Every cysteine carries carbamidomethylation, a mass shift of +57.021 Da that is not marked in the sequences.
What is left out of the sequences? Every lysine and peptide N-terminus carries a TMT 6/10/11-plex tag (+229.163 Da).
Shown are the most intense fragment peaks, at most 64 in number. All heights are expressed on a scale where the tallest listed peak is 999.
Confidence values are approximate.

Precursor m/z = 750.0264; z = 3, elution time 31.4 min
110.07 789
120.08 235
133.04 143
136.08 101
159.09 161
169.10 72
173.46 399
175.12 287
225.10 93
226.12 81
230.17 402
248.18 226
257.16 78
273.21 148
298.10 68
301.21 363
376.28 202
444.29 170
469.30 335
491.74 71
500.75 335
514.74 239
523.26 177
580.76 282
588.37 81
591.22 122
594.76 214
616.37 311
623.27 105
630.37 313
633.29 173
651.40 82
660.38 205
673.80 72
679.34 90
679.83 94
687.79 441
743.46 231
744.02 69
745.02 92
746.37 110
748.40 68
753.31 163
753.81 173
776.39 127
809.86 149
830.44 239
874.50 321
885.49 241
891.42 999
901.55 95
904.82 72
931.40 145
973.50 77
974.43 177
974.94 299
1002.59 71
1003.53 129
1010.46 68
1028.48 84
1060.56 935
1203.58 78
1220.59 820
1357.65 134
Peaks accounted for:
m/z 110.07: imm(H)
m/z 120.08: imm(F)
m/z 133.04: imm(C(cam))
m/z 159.09: imm(W)
m/z 169.10: internal PA
m/z 175.12: y_1
m/z 230.17: intact tag
m/z 257.16: y_2-NH3
m/z 273.21: a_1
m/z 298.10: internal HC
m/z 301.21: b_1
m/z 444.29: y_4
m/z 469.30: b_3
m/z 514.74: b_7++
m/z 588.37: a_4
m/z 591.22: internal PAFCD
m/z 594.76: b_8++
m/z 616.37: b_4
m/z 623.27: b_9++
m/z 630.37: y_5
m/z 687.79: b_10++
m/z 743.46: y_6
m/z 744.02: p-H2O+++
m/z 748.40: a_5
m/z 753.31: b_11++
m/z 753.81: b_11++ 13C
m/z 776.39: b_5
m/z 809.86: b_12++
m/z 874.50: y_7
m/z 891.42: b_6
m/z 931.40: b_14++
m/z 974.43: y_16++
m/z 974.94: y_16++ 13C
m/z 1003.53: y_8
m/z 1010.46: b_7-H2O
m/z 1028.48: b_7
m/z 1060.56: y_9
m/z 1203.58: y_10-NH3
m/z 1220.59: y_10
m/z 1357.65: y_11
Plausible peptides: {"APAFCDHCGEMLWGLVR": 0.99}
Formula: C96[13C]4H151N26[15N]O26S3
Theoretical neutral mass: 2247.0590 Da
Explained intensity: 74%
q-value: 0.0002
Protein: Serine/threonine-protein kinase D1 (PRKD1, Q15139)
Observed mass: 2247.057 Da

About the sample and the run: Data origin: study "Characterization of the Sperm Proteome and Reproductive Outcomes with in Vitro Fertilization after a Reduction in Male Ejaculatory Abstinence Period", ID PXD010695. Sample from Homo sapiens. Recorded for this sample: material: sperm from semen; clinical group: normal. enzyme=trypsin. Which instrument and fragmentation? Orbitrap Fusion and HCD.